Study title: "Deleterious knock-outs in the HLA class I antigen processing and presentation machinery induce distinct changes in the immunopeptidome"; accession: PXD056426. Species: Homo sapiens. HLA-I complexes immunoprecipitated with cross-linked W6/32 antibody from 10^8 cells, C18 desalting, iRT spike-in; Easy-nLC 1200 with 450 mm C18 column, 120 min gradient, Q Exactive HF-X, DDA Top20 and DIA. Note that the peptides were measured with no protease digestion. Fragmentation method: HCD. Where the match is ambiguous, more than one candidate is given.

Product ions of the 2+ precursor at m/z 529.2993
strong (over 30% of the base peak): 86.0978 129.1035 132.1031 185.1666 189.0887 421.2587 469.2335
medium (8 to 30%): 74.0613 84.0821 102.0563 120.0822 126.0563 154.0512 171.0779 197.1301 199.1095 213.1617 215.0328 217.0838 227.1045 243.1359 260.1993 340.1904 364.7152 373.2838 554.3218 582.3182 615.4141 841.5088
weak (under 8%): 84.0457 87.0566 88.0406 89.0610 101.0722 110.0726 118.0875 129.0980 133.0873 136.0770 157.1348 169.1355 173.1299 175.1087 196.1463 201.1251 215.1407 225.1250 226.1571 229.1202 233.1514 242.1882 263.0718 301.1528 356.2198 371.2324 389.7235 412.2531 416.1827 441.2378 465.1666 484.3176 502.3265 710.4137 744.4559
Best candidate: SEPEIEIKL
Match probability: 99%
Modifications: none; Mass error: +13.0 ppm; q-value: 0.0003; Protein: DNA (cytosine-5)-methyltransferase 1 (DNMT1, P26358); Order taken from the database: S1-E2
Peak assignments: 132.1031 y1, 260.1993 y2, 373.2838 y3, 502.3265 y4, 615.4141 y5, 744.4559 y6, 841.5088 y7, 421.2587 y7^2, 217.0838 b2, 242.1882 y2-18, 484.3176 y4-18, 412.2531 y7-18^2, 189.0887 a2, 340.1904 PEI internal, 356.2198 IEI internal, 371.2324 EIK internal, 469.2335 EPEI internal, 582.3182 PEIEI internal, 710.4137 PEIEIK internal, 84.0457 imm. E-18, 84.0821 imm. K-17, 86.0978 imm. L/I, 102.0563 imm. E